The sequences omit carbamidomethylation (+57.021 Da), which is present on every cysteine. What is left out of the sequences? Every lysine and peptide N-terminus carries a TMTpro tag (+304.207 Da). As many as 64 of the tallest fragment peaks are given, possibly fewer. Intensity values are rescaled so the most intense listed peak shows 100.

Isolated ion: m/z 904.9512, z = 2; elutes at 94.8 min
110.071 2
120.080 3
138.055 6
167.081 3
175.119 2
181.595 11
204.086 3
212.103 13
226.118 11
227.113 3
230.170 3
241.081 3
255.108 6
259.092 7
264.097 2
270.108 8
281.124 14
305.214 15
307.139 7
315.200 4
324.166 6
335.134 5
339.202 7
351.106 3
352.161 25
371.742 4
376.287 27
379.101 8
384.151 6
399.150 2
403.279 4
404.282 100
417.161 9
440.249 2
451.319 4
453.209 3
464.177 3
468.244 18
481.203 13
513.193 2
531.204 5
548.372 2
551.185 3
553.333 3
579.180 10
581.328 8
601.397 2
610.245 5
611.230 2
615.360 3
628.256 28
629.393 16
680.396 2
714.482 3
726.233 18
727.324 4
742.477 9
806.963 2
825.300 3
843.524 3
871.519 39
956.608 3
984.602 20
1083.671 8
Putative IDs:
#1 VPQLEIVPNS[Phospho]AEE - high, 99%
Modified residues: phosphorylation on S10
Precursor mass error: -2.8 ppm
Cleavages seen: 6 of 12
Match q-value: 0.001
Protein: Alpha-S1-casein (CSN1S1, P02662)
Position in protein: 121-133
Taxon: Bos taurus
Observed mass: 1807.888 Da
Specificity: one end was not made by the enzyme
Fragment ions:
110.071 2 ?
120.080 3 ?
138.055 6 ?
167.081 3 ?
175.119 2 ?
181.595 11 ?
204.086 3 ?
212.103 13 PN internal
226.118 11 PQ internal
227.113 3 ?
230.170 3 ?
241.081 3 ?
255.108 6 ?
259.092 7 y2-H2O
264.097 2 ?
270.108 8 ?
281.124 14 ?
305.214 15 cleaved tag
307.139 7 ?
315.200 4 ?
324.166 6 ?
335.134 5 ?
339.202 7 PQL internal
351.106 3 ?
352.161 25 ?
371.742 4 ?
376.287 27 a1
379.101 8 PNS[Phospho] internal
384.151 6 ?
399.150 2 ?
403.279 4 ?
404.282 100 b1
417.161 9 y4-H3PO4
440.249 2 ?
451.319 4 ?
453.209 3 ?
464.177 3 ?
468.244 18 PQLE internal
481.203 13 ?
513.193 2 ?
531.204 5 y5-H3PO4
548.372 2 ?
551.185 3 ?
553.333 3 ?
579.180 10 PNS[Phospho]AE internal
581.328 8 PQLEI internal
601.397 2 a3
610.245 5 ?
611.230 2 ?
615.360 3 ?
628.256 28 y6-H3PO4
629.393 16 b3
680.396 2 PQLEIV internal
714.482 3 a4
726.233 18 y6
727.324 4 y7-H3PO4
742.477 9 b4
806.963 2 ?
825.300 3 y7
843.524 3 a5
871.519 39 b5
956.608 3 a6
984.602 20 b6
1083.671 8 b7

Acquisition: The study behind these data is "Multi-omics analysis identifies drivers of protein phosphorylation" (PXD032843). The material is from Mus musculus. Experimental condition: strain: Collaborative Cross strains (mixed in multiplex); material: heart; treatment: fasted 6 hours; extract: Fe-NTA phosphopeptide enrichment; multiplexed samples: male and female mice of 58 Collaborative Cross strains plus pooled reference. Protease used: trypsin. Fragmentation was done with HCD.